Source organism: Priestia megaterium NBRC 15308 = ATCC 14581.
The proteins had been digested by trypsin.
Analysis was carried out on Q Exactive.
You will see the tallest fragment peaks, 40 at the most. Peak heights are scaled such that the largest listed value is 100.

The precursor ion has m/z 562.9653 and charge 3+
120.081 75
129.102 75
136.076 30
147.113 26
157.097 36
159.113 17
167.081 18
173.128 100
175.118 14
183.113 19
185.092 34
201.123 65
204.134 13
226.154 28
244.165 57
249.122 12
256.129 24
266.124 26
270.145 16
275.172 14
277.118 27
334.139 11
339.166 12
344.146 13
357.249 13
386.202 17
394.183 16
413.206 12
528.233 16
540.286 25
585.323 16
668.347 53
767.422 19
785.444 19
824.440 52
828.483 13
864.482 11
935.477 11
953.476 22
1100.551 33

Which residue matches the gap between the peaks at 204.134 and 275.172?
A difference of 71.038 is observed; it matches alanine (A), residue mass 71.037.

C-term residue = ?
Lysine, written K.

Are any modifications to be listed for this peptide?
None to report.

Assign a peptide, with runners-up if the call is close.
1. ISLSSVFEGVGAHQAGK (99%)

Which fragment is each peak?
147.113 (y1), 204.134 (y2), 275.172 (y3), 540.286 (y5), 668.347 (y7), 767.422 (y8), 824.440 (y9), 953.476 (y10), 1100.551 (y11), 201.123 (b2), 129.102 (y1-H2O), 386.202 (y4-NH3), 935.477 (y10-H2O), 183.113 (b2-H2O), 173.128 (a2), 157.097 (int GV), 249.122 (int FE-CO), 266.124 (int HQ), 277.118 (int FE), 334.139 (int FEG), 394.183 (int GAHQ), 120.081 (imm. F)

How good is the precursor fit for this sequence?
The expected m/z is 562.9652, making the error +0.2 ppm.

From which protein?
Dihydroxy-acid dehydratase (ilvD, A0A0B6AKN3), residues 159 to 175.